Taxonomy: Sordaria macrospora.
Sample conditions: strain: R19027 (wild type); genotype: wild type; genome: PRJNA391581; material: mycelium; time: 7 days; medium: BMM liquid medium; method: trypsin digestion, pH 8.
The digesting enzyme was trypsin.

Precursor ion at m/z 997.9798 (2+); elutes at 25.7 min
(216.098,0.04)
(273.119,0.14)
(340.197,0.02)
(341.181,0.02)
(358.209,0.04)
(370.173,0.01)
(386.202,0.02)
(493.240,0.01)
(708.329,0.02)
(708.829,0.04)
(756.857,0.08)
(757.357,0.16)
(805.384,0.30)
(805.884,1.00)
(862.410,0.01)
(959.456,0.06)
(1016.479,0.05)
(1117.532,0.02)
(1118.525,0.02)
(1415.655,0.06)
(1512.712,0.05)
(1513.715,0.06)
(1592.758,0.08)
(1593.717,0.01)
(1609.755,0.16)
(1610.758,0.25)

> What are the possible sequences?
TNGIPPPSNTGPPGSGASGSSR
Probability: 0.99

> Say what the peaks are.
  216.098 b2
  273.119 b3
  358.209 a4
  370.173 internal NTGP
  386.202 b4
  493.240 y5
  708.329 y8
  756.857 y17(2+)
  805.384 y18(2+)
  862.410 y10
  959.456 y11
  1016.479 y12
  1117.532 y13
  1415.655 y16
  1512.712 y17
  1513.715 y17 M+1
  1592.758 y18-NH3
  1609.755 y18
  1610.758 y18 M+1

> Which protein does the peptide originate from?
Serine/threonine-protein phosphatase (SMACR_00915, A0A8S8ZPH6), residues 208 to 229.

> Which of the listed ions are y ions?
y5, y8, y10, y11, y12, y13, y16, y17 and y18.

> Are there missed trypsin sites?
Count: 0.